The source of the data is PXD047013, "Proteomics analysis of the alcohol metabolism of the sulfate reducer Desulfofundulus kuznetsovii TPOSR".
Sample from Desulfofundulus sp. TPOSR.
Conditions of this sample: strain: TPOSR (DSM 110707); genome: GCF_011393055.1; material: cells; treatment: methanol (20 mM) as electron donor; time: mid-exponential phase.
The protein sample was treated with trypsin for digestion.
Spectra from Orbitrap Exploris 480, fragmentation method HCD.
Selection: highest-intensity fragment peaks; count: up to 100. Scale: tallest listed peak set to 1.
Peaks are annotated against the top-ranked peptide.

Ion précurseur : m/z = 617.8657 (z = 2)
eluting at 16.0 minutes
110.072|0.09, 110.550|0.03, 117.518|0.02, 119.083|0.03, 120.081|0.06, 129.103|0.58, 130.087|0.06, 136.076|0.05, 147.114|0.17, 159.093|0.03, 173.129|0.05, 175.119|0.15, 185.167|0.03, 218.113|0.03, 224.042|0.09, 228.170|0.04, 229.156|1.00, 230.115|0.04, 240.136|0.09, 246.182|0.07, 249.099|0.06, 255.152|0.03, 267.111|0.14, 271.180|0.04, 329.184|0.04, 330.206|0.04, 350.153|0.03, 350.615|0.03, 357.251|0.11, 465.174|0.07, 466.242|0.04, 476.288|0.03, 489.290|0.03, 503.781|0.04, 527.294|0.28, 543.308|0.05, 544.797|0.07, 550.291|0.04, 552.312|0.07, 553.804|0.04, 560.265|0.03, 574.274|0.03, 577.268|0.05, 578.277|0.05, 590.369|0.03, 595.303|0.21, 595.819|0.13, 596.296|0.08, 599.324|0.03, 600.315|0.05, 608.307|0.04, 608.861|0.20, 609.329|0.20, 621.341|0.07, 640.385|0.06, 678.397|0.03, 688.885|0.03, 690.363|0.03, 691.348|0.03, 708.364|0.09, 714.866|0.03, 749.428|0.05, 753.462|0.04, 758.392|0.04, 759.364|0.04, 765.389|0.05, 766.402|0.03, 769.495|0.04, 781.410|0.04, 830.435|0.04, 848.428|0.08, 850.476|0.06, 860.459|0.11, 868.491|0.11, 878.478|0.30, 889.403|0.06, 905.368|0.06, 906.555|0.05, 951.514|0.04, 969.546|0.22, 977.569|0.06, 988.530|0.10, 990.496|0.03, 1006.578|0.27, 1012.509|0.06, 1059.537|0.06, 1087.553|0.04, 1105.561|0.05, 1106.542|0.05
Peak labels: {"229.156": "y2", "357.251": "y3", "769.495": "y7", "906.555": "y8", "977.569": "y9", "489.290": "y9^2", "329.184": "b3", "466.242": "b4", "708.364": "b6", "765.389": "b7", "878.478": "b8", "1006.578": "b9", "503.781": "b9^2", "552.312": "b10^2", "240.136": "b2-H2O", "577.268": "b5-H2O", "690.363": "b6-H2O", "691.348": "b6-NH3", "860.459": "b8-H2O", "543.308": "b10-H2O^2", "850.476": "a8", "608.861": "prec-H2O^2", "110.072": "immonium H"}
Call: EKAHELGIKPL
Chance of being right: 0.99
Theoretical neutral mass: 1233.7081 Da; Precursor mass error: +7.1 ppm; Matched intensity: 38%; Backbone bonds with an ion: 8 of 10; Observed mass: 1233.717 Da; Cleavage: one end was not made by the enzyme; Residues whose order the peaks leave open: E1-K2, E5-L6